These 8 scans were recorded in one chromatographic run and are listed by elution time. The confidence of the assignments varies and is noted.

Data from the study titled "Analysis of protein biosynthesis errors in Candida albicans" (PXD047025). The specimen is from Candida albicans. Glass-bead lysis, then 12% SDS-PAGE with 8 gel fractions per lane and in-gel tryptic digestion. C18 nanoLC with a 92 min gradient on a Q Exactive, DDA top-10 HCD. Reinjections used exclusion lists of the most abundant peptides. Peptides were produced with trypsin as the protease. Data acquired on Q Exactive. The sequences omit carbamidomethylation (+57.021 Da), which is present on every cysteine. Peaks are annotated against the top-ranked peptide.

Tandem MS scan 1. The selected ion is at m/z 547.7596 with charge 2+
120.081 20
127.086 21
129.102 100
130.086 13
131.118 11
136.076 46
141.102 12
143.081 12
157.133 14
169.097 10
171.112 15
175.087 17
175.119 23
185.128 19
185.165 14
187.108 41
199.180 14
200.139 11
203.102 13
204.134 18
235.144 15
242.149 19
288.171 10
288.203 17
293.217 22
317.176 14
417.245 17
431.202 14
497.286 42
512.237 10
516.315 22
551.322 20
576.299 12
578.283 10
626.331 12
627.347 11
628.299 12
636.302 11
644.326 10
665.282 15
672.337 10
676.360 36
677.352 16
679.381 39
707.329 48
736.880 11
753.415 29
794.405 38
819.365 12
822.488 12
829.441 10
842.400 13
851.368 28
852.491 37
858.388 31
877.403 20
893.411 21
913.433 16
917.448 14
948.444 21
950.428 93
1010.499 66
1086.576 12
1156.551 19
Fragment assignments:
* 136.076 = Imm-Y
* 175.119 = y1
* 288.203 = y2
* 417.245 = y3
* 516.315 = y4
* 679.381 = y5
* 794.405 = y6
Possible sequences:
#1 DGQDYVEIR (fairly confident)

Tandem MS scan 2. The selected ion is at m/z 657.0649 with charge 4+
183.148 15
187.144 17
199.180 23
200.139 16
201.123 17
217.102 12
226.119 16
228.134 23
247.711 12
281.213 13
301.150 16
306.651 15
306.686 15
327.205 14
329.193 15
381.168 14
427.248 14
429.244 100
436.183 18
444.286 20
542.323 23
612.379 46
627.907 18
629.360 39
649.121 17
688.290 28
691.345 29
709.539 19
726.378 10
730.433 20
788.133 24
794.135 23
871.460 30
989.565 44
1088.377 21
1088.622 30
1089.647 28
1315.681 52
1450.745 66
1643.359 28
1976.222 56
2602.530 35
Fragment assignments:
* 226.119 = PAG internal
* 301.150 = VNS internal
* 429.244 = y5
* 542.323 = y6
* 629.360 = y7
* 688.290 = b6
* 1450.745 = y15
Possible sequences:
#1 SGFHQMVCVEPGHVNSMVSLPAGGK (tentative)

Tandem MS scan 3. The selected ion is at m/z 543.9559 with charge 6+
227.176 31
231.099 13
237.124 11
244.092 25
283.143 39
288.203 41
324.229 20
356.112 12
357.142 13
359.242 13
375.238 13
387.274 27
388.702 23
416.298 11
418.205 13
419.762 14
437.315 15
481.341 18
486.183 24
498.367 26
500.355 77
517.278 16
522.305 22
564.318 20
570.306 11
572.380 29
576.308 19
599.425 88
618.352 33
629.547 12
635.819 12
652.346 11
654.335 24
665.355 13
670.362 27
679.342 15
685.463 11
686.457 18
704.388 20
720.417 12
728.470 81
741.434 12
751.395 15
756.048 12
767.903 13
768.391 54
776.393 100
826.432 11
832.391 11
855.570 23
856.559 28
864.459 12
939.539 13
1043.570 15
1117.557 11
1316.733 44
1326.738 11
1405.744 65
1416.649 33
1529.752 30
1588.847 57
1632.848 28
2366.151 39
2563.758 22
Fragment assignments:
* 227.176 = b2
* 418.205 = y3
* 437.315 = b4
* 517.278 = y4
* 654.335 = y5
* 832.391 = y20^3
* 1416.649 = y11
* 1529.752 = y12
* 2366.151 = y19
Possible sequences:
#1 LLLPIITETYSKDNKLDEEFKNHVNER (fairly confident)

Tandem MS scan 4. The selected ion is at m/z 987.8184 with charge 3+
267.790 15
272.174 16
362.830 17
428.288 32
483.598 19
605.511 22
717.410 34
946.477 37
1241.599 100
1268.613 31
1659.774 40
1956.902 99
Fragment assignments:
* 428.288 = b4
* 717.410 = y6
* 946.477 = y8
* 1241.599 = y11
Possible sequences:
#1 TVKVWNTIGECM(+15.99)ATLTGHNDWVSAVR (tentative)

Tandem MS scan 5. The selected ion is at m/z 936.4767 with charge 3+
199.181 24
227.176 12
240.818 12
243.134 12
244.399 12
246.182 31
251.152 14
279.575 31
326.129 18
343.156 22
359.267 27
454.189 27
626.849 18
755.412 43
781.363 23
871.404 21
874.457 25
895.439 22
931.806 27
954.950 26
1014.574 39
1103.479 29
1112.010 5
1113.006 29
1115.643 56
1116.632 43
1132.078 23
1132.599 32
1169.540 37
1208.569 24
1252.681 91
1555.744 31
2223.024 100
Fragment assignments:
* 199.181 = IL-28 internal
* 227.176 = IL internal
* 243.134 = LE internal
* 246.182 = y2
* 251.152 = LH internal
* 326.129 = b3
* 359.267 = y3
* 454.189 = b4
* 626.849 = y12^2
* 954.950 = b17^2
* 1014.574 = y10
* 1103.479 = b21-17^2
* 1112.010 = b21^2
* 1115.643 = y11
* 1252.681 = y12
* 1555.744 = b14
* 2223.024 = b21
Possible sequences:
#1 MGHQNNTGFNLEVLHTDGEAGILIVK (fairly confident)

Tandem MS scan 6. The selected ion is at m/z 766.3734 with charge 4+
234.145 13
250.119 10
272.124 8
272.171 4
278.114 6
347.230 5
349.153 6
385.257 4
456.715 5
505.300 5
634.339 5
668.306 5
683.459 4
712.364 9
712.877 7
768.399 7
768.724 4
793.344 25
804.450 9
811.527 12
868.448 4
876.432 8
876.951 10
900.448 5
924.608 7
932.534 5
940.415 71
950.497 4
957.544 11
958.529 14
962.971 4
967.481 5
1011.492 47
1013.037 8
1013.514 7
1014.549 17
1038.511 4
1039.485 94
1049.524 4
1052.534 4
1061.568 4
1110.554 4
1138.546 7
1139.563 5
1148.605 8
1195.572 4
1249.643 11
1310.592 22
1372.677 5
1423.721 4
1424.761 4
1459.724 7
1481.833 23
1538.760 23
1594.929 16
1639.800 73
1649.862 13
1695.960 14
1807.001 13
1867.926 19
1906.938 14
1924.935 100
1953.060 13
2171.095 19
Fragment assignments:
* 234.145 = y2
* 272.124 = VGD internal
* 347.230 = y3
* 505.300 = y5
* 634.339 = y6
* 712.364 = y14^2
* 793.344 = b7
* 804.450 = y8
* 868.448 = y17-17^2
* 876.951 = y17^2
* 932.534 = y9
* 940.415 = b8
* 962.971 = y19^2
* 1011.492 = a9
* 1039.485 = b9
* 1061.568 = y10
* 1110.554 = a10
* 1138.546 = b10
* 1148.605 = y11
* 1195.572 = b11
* 1249.643 = y12
* 1310.592 = b12
* 1423.721 = y14
* 1538.760 = y15
* 1639.800 = y16
* 1867.926 = y18
* 1906.938 = y19-18
* 1924.935 = y19
Possible sequences:
#1 YGSDRVDFVVGDITDSSTSEKAVESAISK (confident)

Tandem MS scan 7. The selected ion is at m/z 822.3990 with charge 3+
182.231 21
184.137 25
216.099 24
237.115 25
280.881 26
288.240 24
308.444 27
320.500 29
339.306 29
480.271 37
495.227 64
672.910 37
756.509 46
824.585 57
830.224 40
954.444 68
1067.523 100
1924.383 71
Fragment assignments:
* 495.227 = y4
* 954.444 = y8
* 1067.523 = y9
Possible sequences:
#1 VAAACENDQLLNVISQMLSTCK (tentative)

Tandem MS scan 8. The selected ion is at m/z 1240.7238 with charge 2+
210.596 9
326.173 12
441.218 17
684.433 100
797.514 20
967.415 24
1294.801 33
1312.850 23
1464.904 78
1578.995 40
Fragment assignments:
* 326.173 = PLD internal
* 684.433 = y6
* 797.514 = y7
* 1294.801 = y12
* 1464.904 = y14
Possible sequences:
#1 ALMSATAGSLIGIGEVVLLPLDVLK (tentative)